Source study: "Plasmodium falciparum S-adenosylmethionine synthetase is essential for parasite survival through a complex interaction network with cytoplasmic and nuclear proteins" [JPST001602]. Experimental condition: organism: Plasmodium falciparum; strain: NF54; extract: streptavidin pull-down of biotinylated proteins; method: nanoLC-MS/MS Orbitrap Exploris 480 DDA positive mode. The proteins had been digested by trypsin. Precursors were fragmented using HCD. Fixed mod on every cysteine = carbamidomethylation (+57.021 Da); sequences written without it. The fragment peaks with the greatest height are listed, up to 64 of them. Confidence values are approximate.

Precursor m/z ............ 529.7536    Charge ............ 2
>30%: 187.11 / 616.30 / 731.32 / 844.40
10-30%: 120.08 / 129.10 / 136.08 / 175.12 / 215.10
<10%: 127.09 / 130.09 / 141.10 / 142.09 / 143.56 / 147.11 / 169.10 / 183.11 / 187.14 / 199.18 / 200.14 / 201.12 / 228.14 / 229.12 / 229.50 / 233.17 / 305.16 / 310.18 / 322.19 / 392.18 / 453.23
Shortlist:
1) DVLDYMFR | firm, 99%
Modified residues: none; Chemical formula: C48H71N11O14S; Precursor mass error: +2.2 ppm; Share of listed intensity explained: 82%; Cleavages seen: 6 of 7; Precursor neutral mass: 1057.493 Da
Fragment assignments:
y1: 175.12
y2: 322.19
y3: 453.23
y4: 616.30
y5: 731.32
y6: 844.40
b2: 215.10
y2-NH3: 305.16
b3-H2O: 310.18
a2: 187.11
int. LD-CO: 201.12
int. LD: 229.12
int. LDY: 392.18
immonium F: 120.08
immonium Y: 136.08